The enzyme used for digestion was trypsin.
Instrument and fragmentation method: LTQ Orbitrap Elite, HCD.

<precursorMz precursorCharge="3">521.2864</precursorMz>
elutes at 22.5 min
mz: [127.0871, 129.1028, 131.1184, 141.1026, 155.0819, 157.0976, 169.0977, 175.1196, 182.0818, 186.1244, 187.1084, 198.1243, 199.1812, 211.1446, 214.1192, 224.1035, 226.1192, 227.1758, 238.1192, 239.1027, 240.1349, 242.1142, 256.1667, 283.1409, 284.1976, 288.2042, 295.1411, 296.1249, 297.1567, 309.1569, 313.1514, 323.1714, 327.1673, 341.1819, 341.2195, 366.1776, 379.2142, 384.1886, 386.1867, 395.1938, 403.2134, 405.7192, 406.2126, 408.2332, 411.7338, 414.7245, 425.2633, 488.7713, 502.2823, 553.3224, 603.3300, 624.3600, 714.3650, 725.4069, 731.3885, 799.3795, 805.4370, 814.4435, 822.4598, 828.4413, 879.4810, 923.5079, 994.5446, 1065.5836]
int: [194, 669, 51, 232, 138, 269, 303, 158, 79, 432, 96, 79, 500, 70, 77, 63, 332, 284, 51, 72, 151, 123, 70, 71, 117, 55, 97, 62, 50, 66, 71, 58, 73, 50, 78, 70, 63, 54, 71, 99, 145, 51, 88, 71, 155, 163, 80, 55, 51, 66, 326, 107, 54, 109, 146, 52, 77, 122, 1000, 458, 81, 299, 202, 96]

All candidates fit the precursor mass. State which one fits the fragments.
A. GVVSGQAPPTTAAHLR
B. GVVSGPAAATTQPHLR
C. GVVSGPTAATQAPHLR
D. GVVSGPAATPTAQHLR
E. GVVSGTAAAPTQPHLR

The peptide is GVVSGPAATPTAQHLR (D). Matched fragment ions of the b and y series: 5 for A, 8 for B, 8 for C, 13 for D and 6 for E.

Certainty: 99%
Peak labels:
m/z 822.46: y7
m/z 129.10: a2
m/z 226.12: GPA internal
m/z 923.51: y8
m/z 157.10: b2
m/z 994.54: y9
m/z 175.12: y1
m/z 411.73: y7^2
m/z 240.13: PAA internal
m/z 242.11: SGP internal
m/z 725.41: y6
m/z 624.36: y5
m/z 1065.58: y10
m/z 425.26: y3
m/z 805.44: y7-17
m/z 408.23: y3-17
m/z 313.15: SGPA internal
m/z 256.17: b3
m/z 553.32: y4
m/z 224.10: SGP-18 internal
m/z 488.77: y9-18^2
m/z 288.20: y2
m/z 502.28: y15^3
m/z 297.16: GPAA internal
m/z 341.18: VSGP internal